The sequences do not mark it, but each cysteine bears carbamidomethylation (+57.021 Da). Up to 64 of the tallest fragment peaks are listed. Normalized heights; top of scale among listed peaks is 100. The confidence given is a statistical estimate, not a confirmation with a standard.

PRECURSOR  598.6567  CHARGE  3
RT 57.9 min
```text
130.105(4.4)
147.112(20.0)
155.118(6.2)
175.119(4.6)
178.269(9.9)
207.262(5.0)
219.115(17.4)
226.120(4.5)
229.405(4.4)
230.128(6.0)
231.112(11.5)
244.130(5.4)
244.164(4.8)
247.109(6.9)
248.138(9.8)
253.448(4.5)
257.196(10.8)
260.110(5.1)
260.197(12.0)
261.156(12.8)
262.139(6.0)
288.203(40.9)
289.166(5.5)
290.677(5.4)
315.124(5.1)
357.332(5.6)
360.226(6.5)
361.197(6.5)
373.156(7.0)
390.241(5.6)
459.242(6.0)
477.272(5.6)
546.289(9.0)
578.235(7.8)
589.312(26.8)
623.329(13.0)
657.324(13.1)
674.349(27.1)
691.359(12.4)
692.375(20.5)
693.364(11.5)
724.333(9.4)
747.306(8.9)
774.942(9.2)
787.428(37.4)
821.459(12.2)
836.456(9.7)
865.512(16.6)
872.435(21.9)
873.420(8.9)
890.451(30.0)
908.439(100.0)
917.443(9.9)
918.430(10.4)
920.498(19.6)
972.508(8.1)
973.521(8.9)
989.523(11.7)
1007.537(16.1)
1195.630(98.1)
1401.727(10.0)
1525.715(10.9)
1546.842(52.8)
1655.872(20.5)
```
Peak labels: 147.112 y1 +K, 261.156 y2 +N, 360.226 y3 +V, 546.289 y5 +DA, 674.349 y6 +Q, 787.428 y7 +I, 973.521 y9 +SV, 623.329 b5, 1007.537 b9, 244.130 y2-17, 657.324 y6-17, 361.197 b3-18, 459.242 b4-17, 890.451 b8-18, 989.523 b9-18
Peptide: QLHPFPTSVIQDAVNK
Confidence: 0.99
Could also be: none
Modified residues: none
Chemical formula: C81H128N22O24
Calculated mass: 1792.9472 Da
Bonds covered: 8 of 15
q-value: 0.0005
Precursor neutral mass: 1792.948 Da
Residues whose order the peaks leave open: Q1-F5, P6-T7, S8-V9, D12-A13

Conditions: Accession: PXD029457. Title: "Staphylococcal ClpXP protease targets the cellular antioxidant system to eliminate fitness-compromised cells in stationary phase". Source species: Staphylococcus aureus. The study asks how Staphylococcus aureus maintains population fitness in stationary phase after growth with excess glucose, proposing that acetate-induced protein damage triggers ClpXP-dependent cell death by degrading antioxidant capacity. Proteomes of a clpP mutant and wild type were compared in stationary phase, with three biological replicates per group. Protease used: trypsin. Recorded on Orbitrap Fusion Lumos.